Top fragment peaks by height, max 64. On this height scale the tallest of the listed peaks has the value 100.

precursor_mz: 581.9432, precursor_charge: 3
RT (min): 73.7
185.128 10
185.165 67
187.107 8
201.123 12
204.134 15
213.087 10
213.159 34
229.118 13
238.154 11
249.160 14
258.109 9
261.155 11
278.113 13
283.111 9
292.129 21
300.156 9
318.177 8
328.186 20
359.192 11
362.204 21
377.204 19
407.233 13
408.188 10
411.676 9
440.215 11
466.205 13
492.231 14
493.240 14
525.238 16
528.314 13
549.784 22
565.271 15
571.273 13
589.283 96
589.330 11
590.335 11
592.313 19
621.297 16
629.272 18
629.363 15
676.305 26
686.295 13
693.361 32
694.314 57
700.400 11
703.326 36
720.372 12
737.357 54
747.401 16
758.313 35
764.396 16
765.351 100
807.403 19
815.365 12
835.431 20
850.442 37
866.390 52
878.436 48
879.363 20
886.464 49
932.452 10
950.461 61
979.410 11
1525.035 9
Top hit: DRYTASAIYNPDTEK (0.99)
Elemental formula: C75H114N20O28
Theoretical neutral mass: 1742.8111 Da
Error: -1.9 ppm
Bonds covered: 7 of 14
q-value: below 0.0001
Source protein: Uncharacterized protein (CT0984, Q8KDR1)
Position in protein: 207-221
Species: Chlorobaculum tepidum
Precursor neutral mass: 1742.808 Da
Peak labels:
359.192	y3-H2O
377.204	y3
492.231	y4
571.273	y5-H2O
589.283	y5
676.305	b6-H2O
686.295	y6-NH3
694.314	b6
703.326	y6
737.357	a7
765.351	b7
850.442	a8
866.390	y7
878.436	b8

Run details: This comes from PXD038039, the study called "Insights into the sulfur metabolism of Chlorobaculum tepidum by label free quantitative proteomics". Species sampled: Chlorobaculum tepidum TLS. Sample details: material: whole cell lysate; time: 40 hours post incubation. The digest was prepared with trypsin. The method of fragmentation was HCD.